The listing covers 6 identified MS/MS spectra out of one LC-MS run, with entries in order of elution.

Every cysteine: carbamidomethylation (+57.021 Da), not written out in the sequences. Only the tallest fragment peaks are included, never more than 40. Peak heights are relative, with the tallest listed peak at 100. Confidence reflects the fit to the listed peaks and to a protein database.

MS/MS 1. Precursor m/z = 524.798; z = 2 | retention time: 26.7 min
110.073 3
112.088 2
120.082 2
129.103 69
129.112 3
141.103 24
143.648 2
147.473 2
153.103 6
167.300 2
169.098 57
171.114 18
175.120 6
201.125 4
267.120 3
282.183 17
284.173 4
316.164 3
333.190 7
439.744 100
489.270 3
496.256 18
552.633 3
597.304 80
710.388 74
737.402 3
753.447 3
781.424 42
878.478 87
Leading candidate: [Acetyl]-KPAITYGTR
Confidence in the match: high
Monoisotopic mass: 1047.5713 Da | Bonds covered: 7 of 8
Annotated peaks:
y8++: 439.744
y8: 878.478
y5: 597.304
y6: 710.388
int PA: 169.098
y7: 781.424
int PA-CO: 141.103
y4: 496.256
b1: 171.114
int PAI: 282.183
y3: 333.190
y1: 175.120
y3-NH3: 316.164
imm R-NH3: 112.088

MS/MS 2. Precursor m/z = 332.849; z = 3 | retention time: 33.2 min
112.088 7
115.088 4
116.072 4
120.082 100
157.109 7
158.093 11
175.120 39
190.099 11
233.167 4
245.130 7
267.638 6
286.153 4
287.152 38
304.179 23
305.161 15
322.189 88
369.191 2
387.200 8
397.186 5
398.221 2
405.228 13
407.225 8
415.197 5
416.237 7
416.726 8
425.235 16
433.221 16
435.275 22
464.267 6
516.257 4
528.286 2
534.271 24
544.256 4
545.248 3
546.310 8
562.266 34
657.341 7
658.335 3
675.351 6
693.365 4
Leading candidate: FRQ[Deamidated]ELFR
Confidence in the match: high
Monoisotopic mass: 995.5189 Da | Bonds covered: 6 of 6
Annotated peaks:
imm F: 120.082
y2: 322.189
y1: 175.120
b2-NH3: 287.152
b4: 562.266
a4: 534.271
b2: 304.179
y3: 435.275
y6++: 425.235
b3: 433.221
y2-NH3: 305.161
a3: 405.228
y1-NH3: 158.093
y4-H2O: 546.310
y6-NH3++: 416.726
b5-H2O: 657.341
imm R-NH3: 112.088
y1-H2O: 157.109
b5: 675.351
int RQ[Deamidated]E: 415.197
int RQ[Deamidated]E-H2O: 397.186
b4-H2O: 544.256
int RQ[Deamidated]: 286.153
y5: 693.365

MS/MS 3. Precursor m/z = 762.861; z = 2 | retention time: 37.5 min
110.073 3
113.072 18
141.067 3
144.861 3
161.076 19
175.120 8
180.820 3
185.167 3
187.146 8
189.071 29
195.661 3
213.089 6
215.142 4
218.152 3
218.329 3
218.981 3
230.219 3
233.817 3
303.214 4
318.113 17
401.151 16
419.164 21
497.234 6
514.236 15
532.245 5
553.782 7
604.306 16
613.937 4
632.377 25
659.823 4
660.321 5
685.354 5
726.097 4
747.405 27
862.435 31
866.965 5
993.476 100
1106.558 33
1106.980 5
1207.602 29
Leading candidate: GMETIMDDEVTKR
Confidence in the match: high
Monoisotopic mass: 1523.6960 Da | Bonds covered: 9 of 12
Annotated peaks:
y8: 993.476
y9: 1106.558
y7: 862.435
b2: 189.071
y10: 1207.602
y6: 747.405
y5: 632.377
b4: 419.164
a2: 161.076
b3: 318.113
b4-H2O: 401.151
y10++: 604.306
b5-H2O: 514.236
int TI-CO: 187.146
y1: 175.120
y9++: 553.782
y8++: 497.234
y11-NH3++: 660.321
b5: 532.245
int TI: 215.142
y11-H2O++: 659.823
y2: 303.214

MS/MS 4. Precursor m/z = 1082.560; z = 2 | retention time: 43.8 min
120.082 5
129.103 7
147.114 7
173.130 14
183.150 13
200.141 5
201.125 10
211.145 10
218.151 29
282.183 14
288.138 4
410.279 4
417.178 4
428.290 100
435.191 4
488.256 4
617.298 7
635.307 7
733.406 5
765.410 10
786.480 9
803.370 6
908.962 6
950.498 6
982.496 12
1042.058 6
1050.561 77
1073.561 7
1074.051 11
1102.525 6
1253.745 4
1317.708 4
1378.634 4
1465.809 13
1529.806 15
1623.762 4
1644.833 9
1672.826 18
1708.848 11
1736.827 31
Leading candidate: TVFGTEPDM[Oxidation]IRDGSTIPIAK
Confidence in the match: fairly high
Monoisotopic mass: 2163.0882 Da | Bonds covered: 8 of 19
Annotated peaks:
y4: 428.290
parent-CH4SO++: 1050.561
b16: 1736.827
y2: 218.151
b16-CH4SO: 1672.826
y14: 1529.806
int PIA: 282.183
a2: 173.130
y14-CH4SO: 1465.809
int IP-CO: 183.150
y18++: 982.496
parent-NH3++: 1074.051
y14++: 765.410
int IP: 211.145
b2: 201.125
y8: 786.480
b6-H2O: 617.298
y1: 147.114
y1-H2O: 129.103
b6: 635.307
parent-H2O++: 1073.561
y18-CH4SO++: 950.498
y17++: 908.962
b15-H2O++: 803.370
y14-CH4SO++: 733.406
y2-H2O: 200.141
imm F: 120.082
y4-H2O: 410.279
b12: 1378.634
b15: 1623.762
int FGTE: 435.191
b5-H2O: 488.256

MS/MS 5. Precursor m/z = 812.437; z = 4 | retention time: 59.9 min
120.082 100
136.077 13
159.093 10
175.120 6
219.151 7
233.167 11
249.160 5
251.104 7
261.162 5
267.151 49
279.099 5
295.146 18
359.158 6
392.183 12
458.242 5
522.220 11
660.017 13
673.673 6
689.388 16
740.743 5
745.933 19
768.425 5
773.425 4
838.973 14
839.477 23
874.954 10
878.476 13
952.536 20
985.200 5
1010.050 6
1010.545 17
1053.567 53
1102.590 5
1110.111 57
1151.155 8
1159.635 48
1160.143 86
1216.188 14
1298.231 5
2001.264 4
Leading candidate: FFSGVDYIVISDNLWISQRKPAITYGTR
Confidence in the match: fairly high
Monoisotopic mass: 3245.6873 Da | Bonds covered: 12 of 27
Annotated peaks:
imm F: 120.082
y20++ iso1: 1160.143
y19++: 1110.111
y18++: 1053.567
a2: 267.151
y20++: 1159.635
y14++ iso1: 839.477
y16++: 952.536
y13++: 745.933
b2: 295.146
y12++: 689.388
y21++: 1216.188
y14++: 838.973
imm Y: 136.077
y8: 878.476
int DYI: 392.183
imm W: 159.093
int DY-CO: 251.104
y17++: 1010.050
y1: 175.120
int SGVD: 359.158
int DY: 279.099
y20+++: 773.425

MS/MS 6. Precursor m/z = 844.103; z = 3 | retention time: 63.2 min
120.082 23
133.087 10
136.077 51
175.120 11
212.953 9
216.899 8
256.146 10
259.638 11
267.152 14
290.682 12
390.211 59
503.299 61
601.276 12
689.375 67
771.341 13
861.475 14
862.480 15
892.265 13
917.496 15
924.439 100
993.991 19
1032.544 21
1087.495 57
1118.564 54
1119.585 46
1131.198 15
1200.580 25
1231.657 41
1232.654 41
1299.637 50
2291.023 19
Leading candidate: DRFFSGVDYIVISDNLWISQR
Confidence in the match: fairly high
Monoisotopic mass: 2529.2652 Da | Bonds covered: 9 of 20
Annotated peaks:
b8: 924.439
y5: 689.375
y4: 503.299
y3: 390.211
b9: 1087.495
y9: 1118.564
imm Y: 136.077
b11: 1299.637
y10 iso1: 1232.654
y10: 1231.657
b10: 1200.580
imm F: 120.082
y1: 175.120

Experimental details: Sample source (organism): Homo sapiens. The digest was prepared with trypsin. Fragmented using HCD.